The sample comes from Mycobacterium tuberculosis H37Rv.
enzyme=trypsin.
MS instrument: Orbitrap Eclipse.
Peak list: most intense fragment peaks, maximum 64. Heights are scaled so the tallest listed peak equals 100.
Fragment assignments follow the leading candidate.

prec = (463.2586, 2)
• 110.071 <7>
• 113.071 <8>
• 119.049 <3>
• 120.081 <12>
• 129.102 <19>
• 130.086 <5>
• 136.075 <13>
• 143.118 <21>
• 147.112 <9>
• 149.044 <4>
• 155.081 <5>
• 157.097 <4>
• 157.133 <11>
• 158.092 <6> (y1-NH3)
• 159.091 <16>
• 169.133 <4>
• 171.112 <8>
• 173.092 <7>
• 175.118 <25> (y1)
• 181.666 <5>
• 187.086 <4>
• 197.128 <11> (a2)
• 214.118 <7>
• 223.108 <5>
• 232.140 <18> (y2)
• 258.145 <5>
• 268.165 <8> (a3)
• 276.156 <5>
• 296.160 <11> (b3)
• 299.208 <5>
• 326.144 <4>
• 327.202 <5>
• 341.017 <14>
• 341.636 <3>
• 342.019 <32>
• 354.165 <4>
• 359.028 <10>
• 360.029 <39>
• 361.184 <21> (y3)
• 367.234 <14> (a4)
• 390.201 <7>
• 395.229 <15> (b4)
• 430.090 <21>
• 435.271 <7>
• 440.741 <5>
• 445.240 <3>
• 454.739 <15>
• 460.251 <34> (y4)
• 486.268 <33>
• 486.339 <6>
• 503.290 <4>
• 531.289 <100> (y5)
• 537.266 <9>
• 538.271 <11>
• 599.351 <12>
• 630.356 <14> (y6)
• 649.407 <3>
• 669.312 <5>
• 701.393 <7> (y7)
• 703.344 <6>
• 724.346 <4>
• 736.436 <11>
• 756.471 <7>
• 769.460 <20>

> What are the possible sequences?
[Gln->pyro-Glu]-QLAVAVEGR (confidence 99%)
Looks chimeric with: GVGLIPVDR (2+), giving b2 157.097, b3 214.118, b4 327.202, y4 486.268, y5 599.351, y7 769.460